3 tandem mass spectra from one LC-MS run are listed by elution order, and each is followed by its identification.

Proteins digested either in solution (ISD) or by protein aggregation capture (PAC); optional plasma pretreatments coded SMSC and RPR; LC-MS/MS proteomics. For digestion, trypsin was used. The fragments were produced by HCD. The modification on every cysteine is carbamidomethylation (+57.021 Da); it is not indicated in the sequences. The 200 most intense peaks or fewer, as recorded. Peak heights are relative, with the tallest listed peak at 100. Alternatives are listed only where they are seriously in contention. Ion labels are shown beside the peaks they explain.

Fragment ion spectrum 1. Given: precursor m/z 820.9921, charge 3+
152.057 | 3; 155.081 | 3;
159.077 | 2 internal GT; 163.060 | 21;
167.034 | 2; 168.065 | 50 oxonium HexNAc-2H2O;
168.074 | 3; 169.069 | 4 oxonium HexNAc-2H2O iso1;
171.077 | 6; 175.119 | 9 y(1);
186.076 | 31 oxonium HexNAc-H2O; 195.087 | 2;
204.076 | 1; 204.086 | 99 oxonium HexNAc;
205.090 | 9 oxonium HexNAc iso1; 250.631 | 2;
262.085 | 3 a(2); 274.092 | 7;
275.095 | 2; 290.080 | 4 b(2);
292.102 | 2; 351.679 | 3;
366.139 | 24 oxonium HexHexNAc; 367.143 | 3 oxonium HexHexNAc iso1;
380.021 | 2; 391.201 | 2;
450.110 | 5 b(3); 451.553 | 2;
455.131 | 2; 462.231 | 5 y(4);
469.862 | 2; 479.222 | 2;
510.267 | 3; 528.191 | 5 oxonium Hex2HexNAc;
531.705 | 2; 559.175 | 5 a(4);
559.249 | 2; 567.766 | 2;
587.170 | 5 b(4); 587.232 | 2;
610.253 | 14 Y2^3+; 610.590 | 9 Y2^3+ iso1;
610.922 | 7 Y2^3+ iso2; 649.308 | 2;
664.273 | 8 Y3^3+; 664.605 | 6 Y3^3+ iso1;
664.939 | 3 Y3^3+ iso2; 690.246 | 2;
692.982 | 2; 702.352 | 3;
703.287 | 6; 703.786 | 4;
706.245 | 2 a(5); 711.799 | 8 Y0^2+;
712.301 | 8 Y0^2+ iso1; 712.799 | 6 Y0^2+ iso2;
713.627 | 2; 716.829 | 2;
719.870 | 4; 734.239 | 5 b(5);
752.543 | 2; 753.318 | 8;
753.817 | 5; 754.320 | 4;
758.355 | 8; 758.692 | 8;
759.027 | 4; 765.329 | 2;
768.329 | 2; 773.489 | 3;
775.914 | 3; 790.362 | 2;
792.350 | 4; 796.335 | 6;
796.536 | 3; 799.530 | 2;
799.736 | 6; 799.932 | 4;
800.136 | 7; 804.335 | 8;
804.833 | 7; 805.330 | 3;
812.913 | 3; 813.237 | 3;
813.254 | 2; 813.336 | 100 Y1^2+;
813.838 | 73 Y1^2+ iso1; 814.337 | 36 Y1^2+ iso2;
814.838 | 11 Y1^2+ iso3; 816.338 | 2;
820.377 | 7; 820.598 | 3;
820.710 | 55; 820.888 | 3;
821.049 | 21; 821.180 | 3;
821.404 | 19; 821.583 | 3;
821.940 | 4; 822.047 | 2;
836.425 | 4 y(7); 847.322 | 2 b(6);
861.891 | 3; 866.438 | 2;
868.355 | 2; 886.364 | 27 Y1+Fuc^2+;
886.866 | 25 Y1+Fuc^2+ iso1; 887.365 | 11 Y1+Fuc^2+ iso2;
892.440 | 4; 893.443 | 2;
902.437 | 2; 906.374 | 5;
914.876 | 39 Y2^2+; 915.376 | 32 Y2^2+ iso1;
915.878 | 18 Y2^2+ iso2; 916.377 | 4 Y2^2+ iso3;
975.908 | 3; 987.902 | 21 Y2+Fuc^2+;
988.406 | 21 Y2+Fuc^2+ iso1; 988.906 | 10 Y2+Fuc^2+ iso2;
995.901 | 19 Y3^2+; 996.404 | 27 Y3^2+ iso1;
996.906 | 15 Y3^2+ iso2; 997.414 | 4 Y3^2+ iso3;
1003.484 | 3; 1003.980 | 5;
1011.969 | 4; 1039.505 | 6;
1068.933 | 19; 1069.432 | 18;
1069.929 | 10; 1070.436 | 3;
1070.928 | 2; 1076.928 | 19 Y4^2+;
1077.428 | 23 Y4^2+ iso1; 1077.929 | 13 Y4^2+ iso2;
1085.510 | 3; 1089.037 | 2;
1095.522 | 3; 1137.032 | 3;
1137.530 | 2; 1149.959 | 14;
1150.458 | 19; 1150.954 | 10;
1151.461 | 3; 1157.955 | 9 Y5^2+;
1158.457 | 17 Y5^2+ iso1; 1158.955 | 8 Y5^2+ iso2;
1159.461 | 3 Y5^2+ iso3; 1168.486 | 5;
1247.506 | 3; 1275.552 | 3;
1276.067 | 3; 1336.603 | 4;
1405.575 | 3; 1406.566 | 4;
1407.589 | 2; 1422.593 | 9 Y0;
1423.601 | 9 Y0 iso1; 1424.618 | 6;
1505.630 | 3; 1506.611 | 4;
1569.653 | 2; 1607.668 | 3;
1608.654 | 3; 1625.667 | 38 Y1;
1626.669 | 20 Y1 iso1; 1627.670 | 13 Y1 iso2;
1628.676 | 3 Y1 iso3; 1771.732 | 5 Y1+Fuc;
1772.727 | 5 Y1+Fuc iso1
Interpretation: CECHFLNGTER, glycosylated (about 1038 Da of glycan, composition uncertain)
Confidence in the match: fairly high, 90%

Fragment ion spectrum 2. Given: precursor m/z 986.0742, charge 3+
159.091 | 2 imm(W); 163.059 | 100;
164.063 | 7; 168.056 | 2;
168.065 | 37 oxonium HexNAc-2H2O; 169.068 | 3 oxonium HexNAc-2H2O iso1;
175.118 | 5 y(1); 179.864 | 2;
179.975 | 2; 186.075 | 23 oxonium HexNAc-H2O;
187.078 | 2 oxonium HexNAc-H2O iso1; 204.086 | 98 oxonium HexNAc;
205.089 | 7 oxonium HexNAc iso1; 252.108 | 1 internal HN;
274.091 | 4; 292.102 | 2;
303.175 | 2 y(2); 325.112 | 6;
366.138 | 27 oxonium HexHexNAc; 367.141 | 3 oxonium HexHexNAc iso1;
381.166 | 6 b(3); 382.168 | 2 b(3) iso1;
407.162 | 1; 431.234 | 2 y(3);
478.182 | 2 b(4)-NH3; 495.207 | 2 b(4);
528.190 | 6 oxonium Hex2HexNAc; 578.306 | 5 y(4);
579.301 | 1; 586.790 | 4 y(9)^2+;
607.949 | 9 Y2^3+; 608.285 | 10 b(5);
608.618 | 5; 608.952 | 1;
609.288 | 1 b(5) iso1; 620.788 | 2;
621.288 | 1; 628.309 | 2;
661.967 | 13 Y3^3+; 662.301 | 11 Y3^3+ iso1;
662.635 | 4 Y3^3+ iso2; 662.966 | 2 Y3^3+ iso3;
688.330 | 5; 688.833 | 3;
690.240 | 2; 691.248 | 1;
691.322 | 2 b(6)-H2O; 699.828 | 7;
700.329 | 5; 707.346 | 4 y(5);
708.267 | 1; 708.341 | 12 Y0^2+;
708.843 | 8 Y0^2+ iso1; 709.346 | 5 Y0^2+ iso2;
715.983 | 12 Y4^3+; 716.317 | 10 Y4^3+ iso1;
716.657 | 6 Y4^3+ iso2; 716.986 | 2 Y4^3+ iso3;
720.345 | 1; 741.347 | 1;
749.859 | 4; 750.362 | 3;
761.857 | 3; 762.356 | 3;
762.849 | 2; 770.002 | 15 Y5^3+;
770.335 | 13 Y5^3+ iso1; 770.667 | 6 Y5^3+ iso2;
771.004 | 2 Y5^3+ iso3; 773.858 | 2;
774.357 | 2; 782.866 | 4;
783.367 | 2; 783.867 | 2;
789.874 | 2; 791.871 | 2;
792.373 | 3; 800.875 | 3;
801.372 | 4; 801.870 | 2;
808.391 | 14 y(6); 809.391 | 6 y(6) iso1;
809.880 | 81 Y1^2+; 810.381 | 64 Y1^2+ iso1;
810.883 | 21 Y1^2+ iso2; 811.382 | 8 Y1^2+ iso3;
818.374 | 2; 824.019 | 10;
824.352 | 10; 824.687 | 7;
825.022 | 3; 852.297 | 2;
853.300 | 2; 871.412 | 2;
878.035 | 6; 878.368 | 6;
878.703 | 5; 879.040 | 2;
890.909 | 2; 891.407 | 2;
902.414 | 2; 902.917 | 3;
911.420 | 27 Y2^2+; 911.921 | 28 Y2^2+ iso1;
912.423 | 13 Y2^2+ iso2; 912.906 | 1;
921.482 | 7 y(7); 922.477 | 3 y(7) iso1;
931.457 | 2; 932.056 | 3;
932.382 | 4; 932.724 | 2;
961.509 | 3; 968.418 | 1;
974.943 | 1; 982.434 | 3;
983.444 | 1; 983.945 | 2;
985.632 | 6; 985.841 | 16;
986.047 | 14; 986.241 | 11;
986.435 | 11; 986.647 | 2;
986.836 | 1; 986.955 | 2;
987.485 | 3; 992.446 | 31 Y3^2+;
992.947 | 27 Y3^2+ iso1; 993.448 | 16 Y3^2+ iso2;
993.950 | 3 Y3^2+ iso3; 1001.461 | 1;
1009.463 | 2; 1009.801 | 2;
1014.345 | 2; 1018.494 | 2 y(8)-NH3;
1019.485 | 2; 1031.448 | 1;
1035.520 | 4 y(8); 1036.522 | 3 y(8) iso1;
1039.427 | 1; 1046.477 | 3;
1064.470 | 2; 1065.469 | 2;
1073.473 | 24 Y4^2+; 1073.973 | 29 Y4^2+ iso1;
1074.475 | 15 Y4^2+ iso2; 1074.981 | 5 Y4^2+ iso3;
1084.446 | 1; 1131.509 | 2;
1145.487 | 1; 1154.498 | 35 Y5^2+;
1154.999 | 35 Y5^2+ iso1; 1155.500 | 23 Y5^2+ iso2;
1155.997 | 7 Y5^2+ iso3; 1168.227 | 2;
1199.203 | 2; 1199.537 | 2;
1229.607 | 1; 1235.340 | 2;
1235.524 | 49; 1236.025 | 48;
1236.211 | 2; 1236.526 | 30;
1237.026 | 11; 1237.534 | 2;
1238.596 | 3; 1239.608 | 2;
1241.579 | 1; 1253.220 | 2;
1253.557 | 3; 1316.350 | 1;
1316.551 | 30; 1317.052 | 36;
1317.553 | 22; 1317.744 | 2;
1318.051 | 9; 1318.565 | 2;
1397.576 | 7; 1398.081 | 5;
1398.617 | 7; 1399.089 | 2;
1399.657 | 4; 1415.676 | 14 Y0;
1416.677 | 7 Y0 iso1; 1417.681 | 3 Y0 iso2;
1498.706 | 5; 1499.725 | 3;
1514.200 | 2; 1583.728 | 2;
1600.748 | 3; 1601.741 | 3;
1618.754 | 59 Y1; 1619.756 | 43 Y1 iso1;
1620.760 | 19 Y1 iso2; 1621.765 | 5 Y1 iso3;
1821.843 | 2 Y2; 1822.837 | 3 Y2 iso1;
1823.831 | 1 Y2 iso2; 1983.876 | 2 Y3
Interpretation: WGHNITEFQQR with an N-glycan of about 1541 Da, composition not settled
Confidence in the match: fairly high, 90%

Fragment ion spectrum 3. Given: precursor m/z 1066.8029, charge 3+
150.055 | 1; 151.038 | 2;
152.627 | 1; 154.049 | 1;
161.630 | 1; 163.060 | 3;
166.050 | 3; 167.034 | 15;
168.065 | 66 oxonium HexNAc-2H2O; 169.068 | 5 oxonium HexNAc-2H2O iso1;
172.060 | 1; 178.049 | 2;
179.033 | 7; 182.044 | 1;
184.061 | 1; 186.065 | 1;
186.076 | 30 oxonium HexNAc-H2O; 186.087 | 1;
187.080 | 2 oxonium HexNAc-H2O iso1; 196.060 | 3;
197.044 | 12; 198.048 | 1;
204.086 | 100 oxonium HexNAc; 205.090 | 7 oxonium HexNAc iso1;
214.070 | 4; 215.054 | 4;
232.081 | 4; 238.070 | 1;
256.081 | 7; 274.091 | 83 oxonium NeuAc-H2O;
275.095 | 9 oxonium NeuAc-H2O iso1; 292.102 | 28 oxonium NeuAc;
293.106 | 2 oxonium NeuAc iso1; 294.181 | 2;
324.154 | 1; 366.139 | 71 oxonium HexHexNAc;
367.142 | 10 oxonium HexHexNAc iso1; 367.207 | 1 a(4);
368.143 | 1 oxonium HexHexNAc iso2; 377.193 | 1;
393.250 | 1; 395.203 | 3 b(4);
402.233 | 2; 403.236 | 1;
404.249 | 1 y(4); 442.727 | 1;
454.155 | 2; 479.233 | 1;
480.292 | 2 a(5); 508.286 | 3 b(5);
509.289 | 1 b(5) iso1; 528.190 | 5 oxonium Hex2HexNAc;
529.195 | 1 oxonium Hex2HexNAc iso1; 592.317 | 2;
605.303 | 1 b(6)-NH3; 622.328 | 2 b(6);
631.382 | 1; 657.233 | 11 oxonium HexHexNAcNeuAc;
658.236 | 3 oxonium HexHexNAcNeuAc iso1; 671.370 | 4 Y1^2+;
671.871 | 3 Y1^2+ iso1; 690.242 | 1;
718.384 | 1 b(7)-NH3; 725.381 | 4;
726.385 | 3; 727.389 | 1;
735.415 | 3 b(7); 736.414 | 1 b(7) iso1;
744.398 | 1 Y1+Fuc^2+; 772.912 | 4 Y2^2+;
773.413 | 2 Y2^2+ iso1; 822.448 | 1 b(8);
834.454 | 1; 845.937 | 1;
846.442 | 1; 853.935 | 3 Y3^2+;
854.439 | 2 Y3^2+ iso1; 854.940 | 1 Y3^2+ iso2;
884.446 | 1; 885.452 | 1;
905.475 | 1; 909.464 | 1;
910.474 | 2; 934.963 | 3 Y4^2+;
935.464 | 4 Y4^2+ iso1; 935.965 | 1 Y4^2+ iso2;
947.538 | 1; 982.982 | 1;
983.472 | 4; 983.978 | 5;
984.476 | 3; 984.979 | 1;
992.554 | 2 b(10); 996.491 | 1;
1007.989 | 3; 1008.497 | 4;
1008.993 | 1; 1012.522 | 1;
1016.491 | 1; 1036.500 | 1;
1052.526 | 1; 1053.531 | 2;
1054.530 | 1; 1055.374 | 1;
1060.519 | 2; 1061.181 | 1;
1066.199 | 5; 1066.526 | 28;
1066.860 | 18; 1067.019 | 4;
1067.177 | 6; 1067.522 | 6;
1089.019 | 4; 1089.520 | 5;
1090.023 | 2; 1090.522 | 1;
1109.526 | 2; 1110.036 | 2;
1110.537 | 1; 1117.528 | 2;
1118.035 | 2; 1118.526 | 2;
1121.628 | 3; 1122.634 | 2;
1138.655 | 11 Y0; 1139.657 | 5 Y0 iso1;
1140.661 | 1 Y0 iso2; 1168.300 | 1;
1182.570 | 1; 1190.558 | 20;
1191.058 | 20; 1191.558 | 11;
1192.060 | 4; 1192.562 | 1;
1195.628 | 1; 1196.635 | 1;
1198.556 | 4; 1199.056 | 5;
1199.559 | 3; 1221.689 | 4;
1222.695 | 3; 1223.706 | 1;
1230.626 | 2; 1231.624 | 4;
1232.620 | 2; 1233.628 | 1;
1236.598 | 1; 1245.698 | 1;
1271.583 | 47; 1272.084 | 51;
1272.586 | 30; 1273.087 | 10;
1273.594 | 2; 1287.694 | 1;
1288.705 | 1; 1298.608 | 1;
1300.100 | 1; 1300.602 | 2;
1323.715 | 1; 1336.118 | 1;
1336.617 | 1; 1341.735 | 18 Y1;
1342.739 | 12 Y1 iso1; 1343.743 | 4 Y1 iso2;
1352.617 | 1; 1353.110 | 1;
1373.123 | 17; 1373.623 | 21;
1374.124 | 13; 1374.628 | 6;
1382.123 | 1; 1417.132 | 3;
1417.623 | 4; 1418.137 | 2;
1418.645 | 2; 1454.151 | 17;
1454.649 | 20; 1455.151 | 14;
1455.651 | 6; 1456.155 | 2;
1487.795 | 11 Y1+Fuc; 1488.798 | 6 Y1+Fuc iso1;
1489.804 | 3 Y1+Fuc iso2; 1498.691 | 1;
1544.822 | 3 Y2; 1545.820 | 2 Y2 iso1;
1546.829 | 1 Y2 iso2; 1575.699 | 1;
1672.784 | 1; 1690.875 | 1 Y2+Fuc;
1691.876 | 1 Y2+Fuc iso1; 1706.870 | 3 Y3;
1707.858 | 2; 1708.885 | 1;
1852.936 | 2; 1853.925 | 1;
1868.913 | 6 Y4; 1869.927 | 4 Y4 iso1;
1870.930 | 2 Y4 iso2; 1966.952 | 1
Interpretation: GVTHLN(+2059.73)ISGLK
Confidence in the match: fairly high, 90%
Stretches of unproven order: G1-H4, G9-L10